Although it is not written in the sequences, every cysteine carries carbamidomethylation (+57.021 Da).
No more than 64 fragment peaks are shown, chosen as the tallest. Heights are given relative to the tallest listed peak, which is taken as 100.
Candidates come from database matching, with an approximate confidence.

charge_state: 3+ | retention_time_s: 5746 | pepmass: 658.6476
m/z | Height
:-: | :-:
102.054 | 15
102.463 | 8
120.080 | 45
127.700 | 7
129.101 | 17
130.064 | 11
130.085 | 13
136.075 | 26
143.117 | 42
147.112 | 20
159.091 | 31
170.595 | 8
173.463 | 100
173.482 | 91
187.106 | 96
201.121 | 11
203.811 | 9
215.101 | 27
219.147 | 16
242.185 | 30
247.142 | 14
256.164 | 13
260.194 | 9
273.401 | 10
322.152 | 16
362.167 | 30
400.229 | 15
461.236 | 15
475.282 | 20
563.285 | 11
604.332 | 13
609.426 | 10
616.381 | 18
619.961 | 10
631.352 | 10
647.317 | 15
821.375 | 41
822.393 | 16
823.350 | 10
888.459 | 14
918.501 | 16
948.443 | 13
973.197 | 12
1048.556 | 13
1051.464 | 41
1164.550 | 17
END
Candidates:
1. DVFVWYLTEGCESQIK, probability 99%
PTMs: only the fixed ones | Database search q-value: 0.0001 | Organism: Labeo rohita | Observed mass: 1972.921 Da
Fragment matches: 147.112 (y1+), 260.194 (y2+), 475.282 (y4+), 604.332 (y5+), 821.375 (y7+), 1051.464 (y9+), 1164.550 (y10+), 215.101 (b2+), 362.167 (b3+), 461.236 (b4+), 647.317 (b5+), 129.101 (y1-H2O+), 130.085 (y1-NH3+), 242.185 (y2-H2O+), 187.106 (a2+), 219.147 (internal-VF-CO), 247.142 (internal-VF), 102.054 (imm(E)), 120.080 (imm(F)), 136.075 (imm(Y)), 159.091 (imm(W))

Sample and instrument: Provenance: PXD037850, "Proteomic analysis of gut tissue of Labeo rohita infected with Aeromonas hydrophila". In terms of species, the sample is from Labeo rohita. The sample: material: intestine tissue; treatment: vehicle (PBS injection); time: 48 hours post infection. Digestion enzyme: trypsin. Fragmentation by HCD; spectra measured on Orbitrap Fusion.